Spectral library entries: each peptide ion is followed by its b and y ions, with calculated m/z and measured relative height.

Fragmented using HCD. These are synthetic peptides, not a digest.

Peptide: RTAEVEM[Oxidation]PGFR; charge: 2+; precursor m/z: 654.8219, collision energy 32
(686.347, 1000) [b6]
(175.119, 783) [y1]
(458.236, 420) [b4]
(476.262, 391) [y4]
(833.382, 377) [b7]
(1152.535, 174) [y10]
(557.304, 159) [b5]
(752.340, 130) [y6]
(851.408, 130) [y7]
(1134.525, 116) [b10]
(417.195, 72) [b7++]
(1051.488, 72) [y9]
(258.156, 58) [b2]
(322.187, 58) [y2]
(329.193, 29) [b3]
(567.766, 29) [b10++]
(980.451, 29) [y8]

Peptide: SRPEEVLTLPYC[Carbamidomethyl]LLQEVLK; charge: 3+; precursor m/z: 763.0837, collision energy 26
(1262.681, 1000) [y10]
(631.844, 870) [y10++]
(1025.563, 600) [b9]
(912.479, 260) [b8]
(147.113, 140) [y1]
(698.347, 140) [b6]
(1002.565, 130) [y8]
(811.431, 120) [b7]
(729.451, 110) [y6]
(456.743, 100) [b8++]
(513.285, 90) [b9++]
(616.366, 90) [y5]
(688.386, 90) [y11++]
(842.535, 90) [y7]
(1165.629, 90) [y9]
(260.197, 80) [y2]
(406.219, 60) [b7++]
(964.993, 60) [b16++]
(488.308, 50) [y4]
(501.786, 50) [y8++]
(723.358, 40) [b12++]

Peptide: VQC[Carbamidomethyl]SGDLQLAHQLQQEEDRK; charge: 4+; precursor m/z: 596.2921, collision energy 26
(719.011, 1000) [y18+++]
(228.134, 346) [b2]
(665.668, 235) [y17+++]
(747.887, 136) [y12++]
(954.482, 123) [y16++]
(691.345, 111) [y11++]
(636.657, 86) [y16+++]
(655.826, 86) [y10++]
(811.916, 86) [y13++]
(676.326, 74) [y5]
(804.385, 62) [y6]
(868.458, 62) [y14++]
(388.165, 49) [b3]
(579.308, 49) [y14+++]
(761.698, 49) [y19+++]
(997.998, 49) [y17++]
(303.214, 37) [y2]
(547.283, 37) [y4]
(647.245, 37) [b6]
(587.297, 25) [y9++]
(925.971, 25) [y15++]
(932.443, 25) [y7]
(152.111, 12) [y2++]
(617.650, 12) [y15+++]
(669.317, 12) [b12++]

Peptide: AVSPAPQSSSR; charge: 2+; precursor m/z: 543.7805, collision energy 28
(458.728, 1000) [y9++]
(415.212, 580) [y8++]
(661.326, 430) [y6]
(829.416, 410) [y8]
(916.448, 310) [y9]
(331.167, 260) [y6++]
(171.113, 220) [b2]
(258.145, 160) [b3]
(366.685, 100) [y7++]
(732.363, 100) [y7]
(426.235, 30) [b5]
(175.119, 20) [y1]
(564.274, 20) [y5]

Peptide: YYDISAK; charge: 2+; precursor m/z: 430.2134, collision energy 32
(533.293, 1000) [y5]
(305.182, 890) [y3]
(696.356, 780) [y6]
(418.266, 520) [y4]
(147.113, 390) [y1]
(218.150, 350) [y2]
(442.161, 70) [b3]
(327.134, 40) [b2]

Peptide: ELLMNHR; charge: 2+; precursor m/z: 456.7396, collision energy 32
(557.261, 1000) [y4]
(670.345, 850) [y5]
(426.221, 590) [y3]
(175.119, 310) [y1]
(243.134, 280) [b2]
(335.676, 270) [y5++]
(312.178, 180) [y2]
(279.134, 120) [y4++]
(783.429, 50) [y6]
(392.218, 40) [y6++]
(356.218, 20) [b3]

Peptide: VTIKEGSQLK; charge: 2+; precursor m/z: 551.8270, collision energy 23
(502.293, 1000) [y9++]
(451.769, 929) [y8++]
(661.352, 847) [y6]
(789.446, 812) [y7]
(201.123, 588) [b2]
(902.531, 529) [y8]
(147.113, 447) [y1]
(532.309, 412) [y5]
(956.541, 282) [b9]
(395.227, 247) [y7++]
(843.457, 247) [b8]
(571.345, 224) [b5]
(260.197, 141) [y2]
(442.302, 82) [b4]
(1003.578, 71) [y9]
(628.366, 59) [b6]
(314.207, 47) [b3]
(422.232, 47) [b8++]